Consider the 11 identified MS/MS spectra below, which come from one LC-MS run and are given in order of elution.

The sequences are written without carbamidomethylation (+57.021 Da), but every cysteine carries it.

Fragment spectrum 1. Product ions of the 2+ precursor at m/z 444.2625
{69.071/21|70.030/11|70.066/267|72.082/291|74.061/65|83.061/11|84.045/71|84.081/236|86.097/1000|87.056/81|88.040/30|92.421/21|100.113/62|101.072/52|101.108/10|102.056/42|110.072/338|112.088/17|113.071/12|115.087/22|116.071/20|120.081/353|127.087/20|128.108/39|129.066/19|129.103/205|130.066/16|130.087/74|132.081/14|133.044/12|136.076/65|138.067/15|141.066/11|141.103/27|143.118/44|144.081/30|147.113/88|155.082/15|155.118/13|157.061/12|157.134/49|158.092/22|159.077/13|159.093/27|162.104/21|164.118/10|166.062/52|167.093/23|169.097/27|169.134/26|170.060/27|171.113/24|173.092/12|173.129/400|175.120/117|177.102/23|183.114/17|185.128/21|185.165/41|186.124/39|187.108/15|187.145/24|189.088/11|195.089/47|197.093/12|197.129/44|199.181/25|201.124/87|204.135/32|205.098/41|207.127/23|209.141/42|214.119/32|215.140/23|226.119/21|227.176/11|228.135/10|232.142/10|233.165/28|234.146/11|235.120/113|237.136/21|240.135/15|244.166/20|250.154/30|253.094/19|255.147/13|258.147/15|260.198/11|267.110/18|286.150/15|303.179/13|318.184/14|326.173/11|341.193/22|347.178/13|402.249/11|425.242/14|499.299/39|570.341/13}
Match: FGLAPVQR (confidence 98%)
Peak labels: {"imm. P": 70.066, "imm. V": 72.082, "imm. Q-NH3": 84.045, "imm. L/I": 86.097, "imm. Q": 101.072, "imm. R-NH3": 112.088, "imm. F": 120.081, "y1-NH3": 158.092, "y1": 175.120, "a2": 177.102, "b2": 205.098, "y4^2+": 250.154, "y2-NH3": 286.150, "y2": 303.179, "b3": 318.184, "y3": 402.249, "y4": 499.299, "y5": 570.341}

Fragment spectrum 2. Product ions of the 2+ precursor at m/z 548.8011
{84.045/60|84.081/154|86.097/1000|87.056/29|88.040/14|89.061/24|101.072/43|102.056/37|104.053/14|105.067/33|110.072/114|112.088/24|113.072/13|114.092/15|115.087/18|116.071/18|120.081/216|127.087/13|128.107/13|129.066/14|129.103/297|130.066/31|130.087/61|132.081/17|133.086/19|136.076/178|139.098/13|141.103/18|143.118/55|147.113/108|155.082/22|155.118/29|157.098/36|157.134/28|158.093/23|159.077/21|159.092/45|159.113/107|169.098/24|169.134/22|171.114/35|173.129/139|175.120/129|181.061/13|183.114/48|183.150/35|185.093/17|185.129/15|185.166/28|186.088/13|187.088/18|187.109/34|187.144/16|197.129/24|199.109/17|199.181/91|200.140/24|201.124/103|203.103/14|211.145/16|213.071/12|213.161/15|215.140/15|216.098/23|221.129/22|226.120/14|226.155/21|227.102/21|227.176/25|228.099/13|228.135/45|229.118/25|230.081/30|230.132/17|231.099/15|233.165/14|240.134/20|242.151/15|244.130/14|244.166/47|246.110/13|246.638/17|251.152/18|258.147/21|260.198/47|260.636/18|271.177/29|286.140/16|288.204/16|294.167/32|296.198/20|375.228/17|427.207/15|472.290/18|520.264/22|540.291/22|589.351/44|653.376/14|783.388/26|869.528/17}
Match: LSISGTYDLK (confidence 99%)
Peak labels: {"imm. K-NH3": 84.081, "imm. L/I": 86.097, "imm. D": 88.040, "y1-H2O": 129.103, "y1-NH3": 130.087, "imm. Y": 136.076, "y1": 147.113, "a2": 173.129, "b2-H2O": 183.114, "b2": 201.124, "int(SGT-H2O)": 228.099, "int(ISG-H2O)": 240.134, "int(SGT)": 246.110, "int(ISG)": 258.147, "y2": 260.198, "b3-H2O": 296.198, "y3": 375.228, "prec-NH3^2+": 540.291, "y7": 783.388}

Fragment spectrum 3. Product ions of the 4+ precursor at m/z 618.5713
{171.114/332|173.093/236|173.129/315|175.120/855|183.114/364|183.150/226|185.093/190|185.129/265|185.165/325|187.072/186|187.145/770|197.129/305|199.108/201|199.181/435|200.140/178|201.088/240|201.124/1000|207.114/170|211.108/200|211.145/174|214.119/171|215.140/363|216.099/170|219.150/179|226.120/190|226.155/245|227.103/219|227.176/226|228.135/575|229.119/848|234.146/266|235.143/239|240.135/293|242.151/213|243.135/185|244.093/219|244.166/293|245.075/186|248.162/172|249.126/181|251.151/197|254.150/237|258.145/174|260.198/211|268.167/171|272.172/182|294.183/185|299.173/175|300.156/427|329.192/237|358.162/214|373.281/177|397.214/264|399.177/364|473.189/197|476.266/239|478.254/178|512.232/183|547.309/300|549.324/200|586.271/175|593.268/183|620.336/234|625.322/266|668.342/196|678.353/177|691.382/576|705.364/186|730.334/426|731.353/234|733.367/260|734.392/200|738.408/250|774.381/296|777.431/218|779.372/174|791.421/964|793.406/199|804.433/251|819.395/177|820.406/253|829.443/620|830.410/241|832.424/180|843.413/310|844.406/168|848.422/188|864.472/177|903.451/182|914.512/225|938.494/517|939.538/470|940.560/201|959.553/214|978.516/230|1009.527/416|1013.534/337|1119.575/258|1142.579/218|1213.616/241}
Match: FNHFSLTLNTNHGHILLDYSK (confidence 90%)
Peak labels: {"y3^2+": 199.108, "y2": 234.146, "y3": 397.214, "b3": 399.177, "y4": 512.232, "y5": 625.322, "y6": 738.408, "b19^2+": 1119.575}
Probably co-isolated: LNAFGNAFLNR, charge 2, m/z 618.83; its peaks: y1 175.120, b2 228.135, b3 299.173, y6 734.392, y7 791.421, y8 938.494, y9 1009.527

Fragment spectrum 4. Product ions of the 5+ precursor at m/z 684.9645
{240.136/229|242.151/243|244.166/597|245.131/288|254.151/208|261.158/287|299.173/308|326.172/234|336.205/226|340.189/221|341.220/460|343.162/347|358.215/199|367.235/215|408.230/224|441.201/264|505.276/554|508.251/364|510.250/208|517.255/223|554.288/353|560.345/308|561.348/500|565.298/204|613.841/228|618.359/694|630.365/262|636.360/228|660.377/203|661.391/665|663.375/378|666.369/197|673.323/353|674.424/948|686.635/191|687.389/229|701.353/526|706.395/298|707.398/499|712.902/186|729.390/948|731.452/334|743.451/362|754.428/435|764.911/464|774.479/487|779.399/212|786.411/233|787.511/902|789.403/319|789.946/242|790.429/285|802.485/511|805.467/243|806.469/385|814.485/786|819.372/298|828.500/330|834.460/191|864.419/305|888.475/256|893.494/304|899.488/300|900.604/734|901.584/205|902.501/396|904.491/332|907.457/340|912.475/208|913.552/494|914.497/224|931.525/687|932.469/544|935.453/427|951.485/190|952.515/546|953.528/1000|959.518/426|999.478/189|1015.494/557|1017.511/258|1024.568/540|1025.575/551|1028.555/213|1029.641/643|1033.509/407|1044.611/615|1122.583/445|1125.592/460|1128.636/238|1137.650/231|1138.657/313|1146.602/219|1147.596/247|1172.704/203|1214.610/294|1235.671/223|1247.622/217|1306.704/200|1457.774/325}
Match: GPAAAAHDAGITIFSVGVAWAPLDDLKDMASKPK (confidence 90%)
Peak labels: {"y2": 244.166, "b12-H2O^2+": 508.251, "b12^2+": 517.255, "y13^2+": 729.390, "y14^2+": 764.911, "b10": 819.372, "y8": 904.491, "b11": 932.469, "b12-H2O": 1015.494, "b12": 1033.509, "b13": 1146.602, "b13 isotope": 1147.596, "y11": 1247.622, "y13": 1457.774}

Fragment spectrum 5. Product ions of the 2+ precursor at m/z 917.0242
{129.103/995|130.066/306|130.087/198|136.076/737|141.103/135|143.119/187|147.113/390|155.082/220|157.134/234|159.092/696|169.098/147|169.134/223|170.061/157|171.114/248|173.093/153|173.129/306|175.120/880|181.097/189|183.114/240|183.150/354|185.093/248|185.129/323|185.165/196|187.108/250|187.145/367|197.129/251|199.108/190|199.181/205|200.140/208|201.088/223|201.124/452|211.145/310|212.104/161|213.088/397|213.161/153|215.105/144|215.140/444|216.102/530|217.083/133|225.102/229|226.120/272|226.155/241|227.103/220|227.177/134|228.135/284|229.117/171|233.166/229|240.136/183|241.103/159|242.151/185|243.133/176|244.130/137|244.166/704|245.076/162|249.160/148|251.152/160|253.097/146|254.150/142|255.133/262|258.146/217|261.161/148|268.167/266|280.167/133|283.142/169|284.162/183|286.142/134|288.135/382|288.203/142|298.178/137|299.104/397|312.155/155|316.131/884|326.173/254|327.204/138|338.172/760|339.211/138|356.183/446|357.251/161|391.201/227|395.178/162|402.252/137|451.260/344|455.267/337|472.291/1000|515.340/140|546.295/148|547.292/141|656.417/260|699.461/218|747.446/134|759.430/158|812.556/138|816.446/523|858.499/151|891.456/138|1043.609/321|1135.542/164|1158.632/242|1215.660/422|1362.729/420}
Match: AIATLFGDKVCAIPSLR selected as M+1 (confidence 90%)
Peak labels: {"a2": 157.134, "y1": 175.120, "b2": 185.129, "y2": 288.203, "y4-NH3": 455.267, "y4": 472.291, "y6": 656.417, "y7": 816.446, "y9": 1043.609, "y10": 1158.632, "y11": 1215.660, "y12": 1362.729}

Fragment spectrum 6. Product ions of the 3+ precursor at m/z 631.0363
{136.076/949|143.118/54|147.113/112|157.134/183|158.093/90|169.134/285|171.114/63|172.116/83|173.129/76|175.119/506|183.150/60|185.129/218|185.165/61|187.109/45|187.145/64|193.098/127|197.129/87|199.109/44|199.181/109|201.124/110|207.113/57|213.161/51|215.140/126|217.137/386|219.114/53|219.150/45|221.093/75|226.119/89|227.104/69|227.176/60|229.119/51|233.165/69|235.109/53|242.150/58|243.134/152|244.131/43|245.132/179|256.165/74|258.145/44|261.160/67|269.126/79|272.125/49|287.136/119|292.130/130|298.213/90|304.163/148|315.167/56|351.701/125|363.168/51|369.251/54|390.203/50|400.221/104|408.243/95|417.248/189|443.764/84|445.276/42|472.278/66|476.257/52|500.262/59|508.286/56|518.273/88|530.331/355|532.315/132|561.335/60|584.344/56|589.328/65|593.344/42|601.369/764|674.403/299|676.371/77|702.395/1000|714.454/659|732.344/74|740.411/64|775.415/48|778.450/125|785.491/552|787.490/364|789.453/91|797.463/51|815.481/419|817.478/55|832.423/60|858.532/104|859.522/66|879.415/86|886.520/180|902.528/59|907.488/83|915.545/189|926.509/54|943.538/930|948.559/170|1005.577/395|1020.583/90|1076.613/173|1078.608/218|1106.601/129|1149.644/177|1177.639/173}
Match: RPYTLAIAGYALALLER (confidence 99%)
Peak labels: {"imm. Y": 136.076, "int(LA-CO)": 157.134, "y1-NH3": 158.093, "y1": 175.119, "int(LA)": 185.129, "int(TL-CO)": 187.145, "int(GY-CO)": 193.098, "int(TL-H2O)": 197.129, "int(LL-CO)": 199.181, "int(YA-CO)": 207.113, "int(TL)": 215.140, "int(GY)": 221.093, "int(LL)": 227.176, "int(YA)": 235.109, "int(IAG)": 242.150, "int(LE)": 243.134, "int(AIA)": 256.165, "y2-NH3": 287.136, "int(AGY)": 292.130, "int(LAI)": 298.213, "y2": 304.163, "b6^2+": 351.701, "int(AGYA)": 363.168, "int(LAIA)": 369.251, "y3-NH3": 400.221, "b7^2+": 408.243, "y3": 417.248, "b8^2+": 443.764, "b9^2+": 472.278, "b4-H2O": 500.262, "b4": 518.273, "y4": 530.331, "y5-NH3": 584.344, "b11^2+": 589.328, "y5": 601.369, "a6": 674.403, "b6": 702.395, "y6": 714.454, "y7": 785.491, "a7": 787.490, "b7-H2O": 797.463, "b7": 815.481, "b8": 886.520, "a9": 915.545, "b9-NH3": 926.509, "b9": 943.538, "y8": 948.559, "y9": 1005.577, "y10": 1076.613, "a10": 1078.608, "b10": 1106.601, "a11": 1149.644, "b11": 1177.639}

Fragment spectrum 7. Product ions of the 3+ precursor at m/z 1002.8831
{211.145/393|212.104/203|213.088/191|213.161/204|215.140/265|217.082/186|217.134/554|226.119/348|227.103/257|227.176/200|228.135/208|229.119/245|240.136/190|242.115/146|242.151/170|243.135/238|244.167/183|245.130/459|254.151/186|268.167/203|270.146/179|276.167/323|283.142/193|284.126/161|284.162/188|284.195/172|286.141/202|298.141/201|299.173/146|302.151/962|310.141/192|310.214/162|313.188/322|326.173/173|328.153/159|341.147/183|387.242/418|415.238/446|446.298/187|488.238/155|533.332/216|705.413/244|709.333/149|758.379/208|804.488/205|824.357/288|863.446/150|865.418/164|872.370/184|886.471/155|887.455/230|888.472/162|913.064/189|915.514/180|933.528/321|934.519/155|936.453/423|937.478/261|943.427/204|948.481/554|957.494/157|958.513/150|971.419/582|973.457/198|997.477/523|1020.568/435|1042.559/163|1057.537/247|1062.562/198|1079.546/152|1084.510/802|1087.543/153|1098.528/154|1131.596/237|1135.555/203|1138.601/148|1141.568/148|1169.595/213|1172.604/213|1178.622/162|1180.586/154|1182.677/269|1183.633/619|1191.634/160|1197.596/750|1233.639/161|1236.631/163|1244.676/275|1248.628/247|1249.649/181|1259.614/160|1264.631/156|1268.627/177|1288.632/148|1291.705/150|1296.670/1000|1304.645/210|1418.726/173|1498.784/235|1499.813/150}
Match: VNSEQEHFLIVPFGLLYSEVTASSLVK (confidence 90%)
Peak labels: {"y4-NH3^2+": 215.140, "b3-H2O": 283.142, "b3-NH3": 284.126, "int(GLL)": 284.195, "int(PFG)": 302.151, "int(IVP)": 310.214, "int(PFGL)": 415.238, "y4": 446.298, "y5": 533.332, "y7": 705.413, "y8": 804.488, "b7": 824.357, "y9-H2O": 915.514, "y9": 933.528, "a8": 943.427, "b8": 971.419, "y10": 1020.568, "b9": 1084.510, "a10": 1169.595, "b10-NH3": 1180.586, "y11": 1183.633, "b10": 1197.596, "b11": 1296.670}

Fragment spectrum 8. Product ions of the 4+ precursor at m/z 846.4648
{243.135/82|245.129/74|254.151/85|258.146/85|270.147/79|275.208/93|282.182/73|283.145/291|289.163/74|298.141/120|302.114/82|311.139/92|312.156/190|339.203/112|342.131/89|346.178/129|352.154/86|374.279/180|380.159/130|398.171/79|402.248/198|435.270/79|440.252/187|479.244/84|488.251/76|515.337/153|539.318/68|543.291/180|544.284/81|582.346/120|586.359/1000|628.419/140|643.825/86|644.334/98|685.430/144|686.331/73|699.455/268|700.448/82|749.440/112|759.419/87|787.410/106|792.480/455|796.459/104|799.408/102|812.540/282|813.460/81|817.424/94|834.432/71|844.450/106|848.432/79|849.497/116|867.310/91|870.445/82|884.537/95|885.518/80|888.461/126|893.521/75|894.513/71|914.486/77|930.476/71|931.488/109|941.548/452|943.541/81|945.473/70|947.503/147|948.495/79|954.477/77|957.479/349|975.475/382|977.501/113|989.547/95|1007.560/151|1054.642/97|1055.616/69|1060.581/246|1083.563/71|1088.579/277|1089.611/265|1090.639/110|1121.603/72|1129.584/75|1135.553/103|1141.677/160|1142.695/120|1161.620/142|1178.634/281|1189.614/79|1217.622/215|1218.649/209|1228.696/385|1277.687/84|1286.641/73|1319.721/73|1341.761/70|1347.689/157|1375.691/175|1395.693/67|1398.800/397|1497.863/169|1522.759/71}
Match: ASLDRPFTSLESAFYSIVGLSSLGAQVPDVKK (confidence 90%)
Peak labels: {"int(LE)": 243.135, "int(PF)": 245.129, "b3-H2O": 254.151, "int(GLS)": 258.146, "y2": 275.208, "int(FY-CO)": 283.145, "int(FY)": 311.139, "int(VPD)": 312.156, "int(PFT)": 346.178, "y3": 374.279, "int(FYS-H2O)": 380.159, "int(FYS)": 398.171, "int(PDVK)": 440.252, "b9-H2O^2+": 479.244, "b9^2+": 488.251, "b5": 543.291, "y5": 586.359, "b12-H2O^2+": 643.825, "y6": 685.430, "y15^2+": 749.440, "a7": 759.419, "b7": 787.410, "y7-NH3": 796.459, "y17^2+": 849.497, "b8-H2O": 870.445, "b8": 888.461, "y9": 941.548, "y27^3+": 947.503, "b9-H2O": 957.479, "y10": 1054.642, "a10": 1060.581, "b10": 1088.579, "b11": 1217.622, "y12": 1228.696, "b12-H2O": 1286.641, "a13": 1347.689, "b13": 1375.691, "y14": 1398.800, "y15": 1497.863, "b14": 1522.759}

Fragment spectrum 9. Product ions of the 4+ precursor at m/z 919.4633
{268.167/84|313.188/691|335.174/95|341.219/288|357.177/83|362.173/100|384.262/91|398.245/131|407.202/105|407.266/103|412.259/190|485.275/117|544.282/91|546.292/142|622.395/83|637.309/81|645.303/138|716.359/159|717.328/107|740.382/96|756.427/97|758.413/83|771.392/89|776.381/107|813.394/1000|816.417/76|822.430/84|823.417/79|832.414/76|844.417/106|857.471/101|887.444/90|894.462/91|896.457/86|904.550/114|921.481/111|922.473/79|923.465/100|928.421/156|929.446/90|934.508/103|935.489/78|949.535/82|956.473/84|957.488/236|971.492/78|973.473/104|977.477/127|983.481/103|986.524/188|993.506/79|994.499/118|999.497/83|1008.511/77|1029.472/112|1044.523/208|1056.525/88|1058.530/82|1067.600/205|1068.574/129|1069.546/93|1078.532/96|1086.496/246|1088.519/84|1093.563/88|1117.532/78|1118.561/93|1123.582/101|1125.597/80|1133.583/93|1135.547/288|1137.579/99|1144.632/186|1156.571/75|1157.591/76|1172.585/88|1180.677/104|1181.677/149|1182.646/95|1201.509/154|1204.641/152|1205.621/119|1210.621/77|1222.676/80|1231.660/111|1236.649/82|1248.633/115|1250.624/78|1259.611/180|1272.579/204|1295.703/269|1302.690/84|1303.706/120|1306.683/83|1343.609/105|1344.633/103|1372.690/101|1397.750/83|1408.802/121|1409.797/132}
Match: AQLVPLPVSTYVEFAVVATDCAAADGTDPACSGPPK (confidence 90%)
Peak labels: {"b3": 313.188, "y3": 341.219, "a4": 384.262, "y4": 398.245, "y8^2+": 407.202, "int(VPLP)": 407.266, "b4": 412.259, "y5": 485.275, "b6": 622.395, "y6": 645.303, "y8": 813.394, "y9": 928.421, "y10": 1029.472, "y11": 1086.496, "y12": 1201.509, "y14": 1343.609}

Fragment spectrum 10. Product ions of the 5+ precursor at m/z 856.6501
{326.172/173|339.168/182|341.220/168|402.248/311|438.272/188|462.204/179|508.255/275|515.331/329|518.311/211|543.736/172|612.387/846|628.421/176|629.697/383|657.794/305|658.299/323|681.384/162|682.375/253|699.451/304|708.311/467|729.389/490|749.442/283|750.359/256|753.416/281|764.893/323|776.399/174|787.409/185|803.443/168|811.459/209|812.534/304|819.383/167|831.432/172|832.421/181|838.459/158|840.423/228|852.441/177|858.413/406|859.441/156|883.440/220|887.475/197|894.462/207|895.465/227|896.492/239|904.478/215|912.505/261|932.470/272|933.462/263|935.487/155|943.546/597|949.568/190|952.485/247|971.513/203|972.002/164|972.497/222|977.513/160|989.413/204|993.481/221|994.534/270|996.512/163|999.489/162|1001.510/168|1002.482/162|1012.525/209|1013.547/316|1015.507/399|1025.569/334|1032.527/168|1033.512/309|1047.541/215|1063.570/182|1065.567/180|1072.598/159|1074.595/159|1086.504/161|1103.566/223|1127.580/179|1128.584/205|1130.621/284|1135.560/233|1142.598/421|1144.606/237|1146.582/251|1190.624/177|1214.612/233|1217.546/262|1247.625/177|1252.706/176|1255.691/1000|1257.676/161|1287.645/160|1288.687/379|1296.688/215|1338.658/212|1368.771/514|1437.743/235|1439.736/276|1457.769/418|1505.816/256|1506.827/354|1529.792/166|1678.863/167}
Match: TPPNFQSHDYVELAFEQQVYPIAVHILETYHPGAVIR (confidence 90%)
Peak labels: {"int(GAVI)": 341.220, "int(PGAVI)": 438.272, "y5": 515.331, "int(PIAVH)": 518.311, "y6": 612.387, "b12^2+": 708.311, "y7": 749.442, "y13^2+": 753.416, "y15^2+": 838.459, "y8-NH3": 895.465, "y8": 912.505, "y17^2+": 943.546, "y9-NH3": 996.512, "y9": 1013.547, "y19^2+": 1074.595, "y10": 1142.598, "y11": 1255.691, "y12": 1368.771, "y13": 1505.816, "y13 isotope": 1506.827}

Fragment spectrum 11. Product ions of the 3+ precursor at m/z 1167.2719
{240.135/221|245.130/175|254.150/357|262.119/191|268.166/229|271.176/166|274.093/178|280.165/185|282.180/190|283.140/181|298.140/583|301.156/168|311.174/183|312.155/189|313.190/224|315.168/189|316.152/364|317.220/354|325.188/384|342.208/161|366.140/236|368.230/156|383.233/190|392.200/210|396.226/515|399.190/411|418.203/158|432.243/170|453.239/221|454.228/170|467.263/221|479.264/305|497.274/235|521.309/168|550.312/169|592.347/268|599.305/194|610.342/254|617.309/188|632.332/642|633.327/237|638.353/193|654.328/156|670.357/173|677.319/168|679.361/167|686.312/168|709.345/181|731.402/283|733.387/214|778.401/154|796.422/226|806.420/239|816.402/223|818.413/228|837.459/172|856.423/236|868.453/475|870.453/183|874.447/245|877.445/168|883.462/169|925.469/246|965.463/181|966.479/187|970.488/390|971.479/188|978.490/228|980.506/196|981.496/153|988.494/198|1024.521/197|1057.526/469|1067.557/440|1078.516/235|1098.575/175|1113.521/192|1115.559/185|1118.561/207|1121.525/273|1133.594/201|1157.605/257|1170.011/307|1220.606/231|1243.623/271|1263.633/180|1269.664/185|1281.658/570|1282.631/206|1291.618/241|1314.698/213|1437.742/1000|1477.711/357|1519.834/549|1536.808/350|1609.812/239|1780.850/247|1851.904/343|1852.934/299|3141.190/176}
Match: LDSLTTGFGFPVGAATLADEVGVDVAQHVAEDLGK (confidence 90%)
Peak labels: {"int(PVG)": 254.150, "int(GFG)": 262.119, "b3-H2O": 298.140, "b3": 316.152, "y3": 317.220, "int(PVGA)": 325.188, "int(PVGAA)": 396.226, "y4": 432.243, "int(PVGAAT)": 497.274, "y6": 632.332, "y7": 731.402, "y8": 868.453, "b9-H2O": 874.447, "y9-H2O": 978.490, "y20-H2O^2+": 1024.521, "y10": 1067.557, "b11-H2O": 1118.561, "y12-H2O": 1263.633, "y12": 1281.658, "y14": 1437.742, "y15": 1536.808, "y17": 1780.850, "y18": 1851.904}

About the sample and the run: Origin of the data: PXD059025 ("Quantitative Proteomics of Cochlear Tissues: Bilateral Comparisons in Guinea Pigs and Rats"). Organisms in this study: Rattus norvegicus and Cavia porcellus. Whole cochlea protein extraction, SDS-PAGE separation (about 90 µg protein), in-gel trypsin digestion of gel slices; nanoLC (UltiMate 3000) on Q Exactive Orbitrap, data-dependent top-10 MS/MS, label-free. The sample: run type: fraction series; material: cochlea (whole tissue); health: healthy; extract: SDS-PAGE in-gel trypsin digest; fraction: gel slice 4. Enzyme used for proteolysis: trypsin. The instrument in this experiment was Q Exactive; ions were fragmented by HCD.